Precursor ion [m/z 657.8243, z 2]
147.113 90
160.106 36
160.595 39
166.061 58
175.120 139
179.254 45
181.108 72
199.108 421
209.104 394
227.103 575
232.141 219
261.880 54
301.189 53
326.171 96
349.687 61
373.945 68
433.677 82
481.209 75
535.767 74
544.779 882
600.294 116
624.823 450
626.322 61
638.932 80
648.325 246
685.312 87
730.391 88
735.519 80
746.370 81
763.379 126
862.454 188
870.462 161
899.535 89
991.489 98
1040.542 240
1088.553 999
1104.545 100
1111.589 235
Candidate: PEPEVTEEKEK
Confidence: 0.99
Next best: none
Modifications: none
Calculated monoisotopic mass: 1313.6351 Da
Intensity explained: 52%
Cleavages seen: 5 of 10
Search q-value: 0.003
Measured neutral mass: 1313.634 Da
Termini: one end was not made by the enzyme
Stretches of unproven order: P1-E2, T6-E10
Assigned peaks:
147.113: y1
199.108: a2
227.103: b2
326.171: internal-PEV
535.767: y9-H2O(2+)
544.779: y9(2+)
600.294: y10-H2O(2+)
763.379: y6
862.454: y7
991.489: y8
1088.553: y9

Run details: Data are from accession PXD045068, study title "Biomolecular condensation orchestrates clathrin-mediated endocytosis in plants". The sample under study is from Arabidopsis thaliana. The study asks how the disordered TPLATE complex subunits AtEH1 and AtEH2 drive biomolecular condensation during clathrin-mediated endocytosis in plants. Proximity labelling with AtEH1 fused to TurboID in Arabidopsis cell suspension cultures identified proximal proteins, compared against a large set of TurboID experiments with unrelated baits. Sample details: strain: PSB-D; material: cell suspension culture. Proteolysis was carried out with trypsin. The mass spectrometer used for acquisition was Q Exactive.